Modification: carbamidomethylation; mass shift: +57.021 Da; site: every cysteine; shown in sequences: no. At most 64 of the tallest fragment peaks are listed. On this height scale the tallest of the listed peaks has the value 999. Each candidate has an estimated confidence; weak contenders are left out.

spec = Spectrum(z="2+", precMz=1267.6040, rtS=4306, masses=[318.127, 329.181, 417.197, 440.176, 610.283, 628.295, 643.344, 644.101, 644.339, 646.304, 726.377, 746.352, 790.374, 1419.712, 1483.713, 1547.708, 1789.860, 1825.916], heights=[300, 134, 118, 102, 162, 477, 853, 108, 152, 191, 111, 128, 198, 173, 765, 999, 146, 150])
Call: TTDVTGAVELPEGVEM(+15.99)VM(+15.99)PGDNLK - 90%
Molecular formula: C106H176N26O41S2 | Calculated mass: 2533.1928 Da | Matched intensity: 81% | Observed mass: 2533.193 Da | Order not shown by the fragments: T1-D3, T5-A7, E9-L10, P11-V17, P19-K24
Fragment ions: y14 (1547.71); y6 (643.34); y14-CH4SO (1483.71); b7-H2O (628.30); b3 (318.13); y7 (790.37); b7 (646.30); y16 (1789.86); internal VTGA (329.18); b4 (417.20); y7-CH4SO (726.38)

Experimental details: Digest: trypsin. Data acquired on Q Exactive.